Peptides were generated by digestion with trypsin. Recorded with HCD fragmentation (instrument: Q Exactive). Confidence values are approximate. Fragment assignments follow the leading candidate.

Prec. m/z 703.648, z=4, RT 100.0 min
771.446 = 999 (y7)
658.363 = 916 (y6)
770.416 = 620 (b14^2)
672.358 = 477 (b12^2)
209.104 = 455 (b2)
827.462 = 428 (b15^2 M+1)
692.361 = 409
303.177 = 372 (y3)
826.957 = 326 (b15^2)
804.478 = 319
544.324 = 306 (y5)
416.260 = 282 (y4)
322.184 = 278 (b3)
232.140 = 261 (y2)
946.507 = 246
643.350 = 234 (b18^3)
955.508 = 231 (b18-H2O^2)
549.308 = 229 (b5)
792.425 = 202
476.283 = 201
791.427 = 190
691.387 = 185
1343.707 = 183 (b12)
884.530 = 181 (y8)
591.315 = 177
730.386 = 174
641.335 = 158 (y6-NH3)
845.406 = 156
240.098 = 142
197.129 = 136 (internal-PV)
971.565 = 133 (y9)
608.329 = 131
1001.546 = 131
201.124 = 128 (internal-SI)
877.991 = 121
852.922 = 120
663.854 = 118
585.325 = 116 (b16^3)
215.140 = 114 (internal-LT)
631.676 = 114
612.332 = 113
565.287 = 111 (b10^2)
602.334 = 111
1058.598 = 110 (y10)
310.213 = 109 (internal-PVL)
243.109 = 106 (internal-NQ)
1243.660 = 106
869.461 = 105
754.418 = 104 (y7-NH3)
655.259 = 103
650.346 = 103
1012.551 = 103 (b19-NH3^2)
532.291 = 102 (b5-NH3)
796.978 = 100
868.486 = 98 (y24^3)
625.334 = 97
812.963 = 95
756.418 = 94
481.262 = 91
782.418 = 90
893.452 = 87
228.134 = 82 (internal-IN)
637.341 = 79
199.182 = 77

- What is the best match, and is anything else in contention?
  AHINIQDSIHLTPVLTSSILNQIAGR (firm, 99%)

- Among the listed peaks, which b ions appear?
  b2, b3, b5, b10, b12, b14, b15, b16 and b18.

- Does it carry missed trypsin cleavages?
  Missed cleavages: none.